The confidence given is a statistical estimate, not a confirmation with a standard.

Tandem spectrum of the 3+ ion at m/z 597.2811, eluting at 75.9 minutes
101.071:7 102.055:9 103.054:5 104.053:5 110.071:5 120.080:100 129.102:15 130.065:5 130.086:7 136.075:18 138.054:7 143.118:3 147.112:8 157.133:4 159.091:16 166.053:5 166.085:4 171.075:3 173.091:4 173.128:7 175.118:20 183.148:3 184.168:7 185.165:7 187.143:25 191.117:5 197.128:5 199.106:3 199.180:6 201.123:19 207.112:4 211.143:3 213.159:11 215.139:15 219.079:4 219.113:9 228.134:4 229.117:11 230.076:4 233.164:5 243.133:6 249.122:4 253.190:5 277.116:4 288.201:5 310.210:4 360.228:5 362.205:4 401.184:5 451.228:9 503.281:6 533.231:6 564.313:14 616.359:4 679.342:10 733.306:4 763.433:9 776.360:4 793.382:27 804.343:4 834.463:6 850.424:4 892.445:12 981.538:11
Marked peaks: [(175.118, "y1 +R"), (451.228, "y3 +FE"), (564.313, "y4 +L"), (679.342, "y5 +D"), (793.382, "y6 +N"), (892.445, "y7 +V"), (219.079, "b2 +AM[Oxidation]"), (776.360, "y6-NH3"), (401.184, "b4-H2O"), (733.306, "b7-H2O"), (102.055, "immonium E"), (104.053, "immonium M"), (120.080, "immonium F")]
Matches:
1) AM[Oxidation]SIMNSFVNDLFER - secure
PTMs: oxidation on M2
Formula: C77H120N20O25S2
Calculated monoisotopic mass: 1788.8175 Da
Intensity explained: 38%
Bond coverage: 7 of 14
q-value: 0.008
Neutral mass: 1788.821 Da
Order taken from the database: A1-M2, S3-F8, F13-E14

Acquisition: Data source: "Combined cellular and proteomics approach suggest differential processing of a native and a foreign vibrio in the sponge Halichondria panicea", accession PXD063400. The sample: organism: Halichondria panicea; material: dissociated sponge cells. Protease: trypsin. How were the spectra acquired? On Q Exactive Plus, using HCD.